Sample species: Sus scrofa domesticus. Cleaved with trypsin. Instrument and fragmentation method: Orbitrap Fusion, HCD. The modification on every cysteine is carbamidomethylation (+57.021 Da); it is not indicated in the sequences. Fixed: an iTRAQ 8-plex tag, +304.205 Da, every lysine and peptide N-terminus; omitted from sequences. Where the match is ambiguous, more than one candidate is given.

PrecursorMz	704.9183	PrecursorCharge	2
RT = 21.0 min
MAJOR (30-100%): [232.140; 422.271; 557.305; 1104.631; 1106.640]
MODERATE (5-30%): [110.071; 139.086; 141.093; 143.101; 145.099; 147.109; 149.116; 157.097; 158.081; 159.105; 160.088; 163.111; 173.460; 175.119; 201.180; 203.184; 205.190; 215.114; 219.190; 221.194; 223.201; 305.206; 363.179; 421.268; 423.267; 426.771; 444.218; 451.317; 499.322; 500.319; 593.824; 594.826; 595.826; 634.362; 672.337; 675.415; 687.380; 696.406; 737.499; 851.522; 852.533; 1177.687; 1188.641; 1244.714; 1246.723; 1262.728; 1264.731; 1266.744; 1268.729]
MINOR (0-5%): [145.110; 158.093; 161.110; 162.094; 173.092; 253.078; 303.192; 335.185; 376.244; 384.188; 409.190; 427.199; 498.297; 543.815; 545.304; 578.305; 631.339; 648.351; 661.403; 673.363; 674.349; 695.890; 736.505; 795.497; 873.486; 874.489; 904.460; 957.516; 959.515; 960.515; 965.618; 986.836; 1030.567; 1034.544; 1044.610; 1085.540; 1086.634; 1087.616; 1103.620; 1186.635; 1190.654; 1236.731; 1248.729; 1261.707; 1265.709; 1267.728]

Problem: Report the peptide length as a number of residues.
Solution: Number of residues: 7.

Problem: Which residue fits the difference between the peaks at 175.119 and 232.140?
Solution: Difference 57.021, in line with glycine (G) (residue mass 57.021).

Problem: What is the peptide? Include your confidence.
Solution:
1. KDLPDGR | strong, 85%

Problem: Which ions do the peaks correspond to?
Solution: 158.09 is y1-NH3; 175.12 is y1; 215.11 is y2-NH3; 232.14 is y2; 427.20 is y4-NH3; 444.22 is y4; 557.31 is y5; 672.34 is y6; 696.41 is p-NH3²⁺; 737.50 is b1; 852.53 is b2; 965.62 is b3; 1177.69 is b5

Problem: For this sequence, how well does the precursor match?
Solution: Calculated m/z 704.9220 implies an error of -5.3 ppm.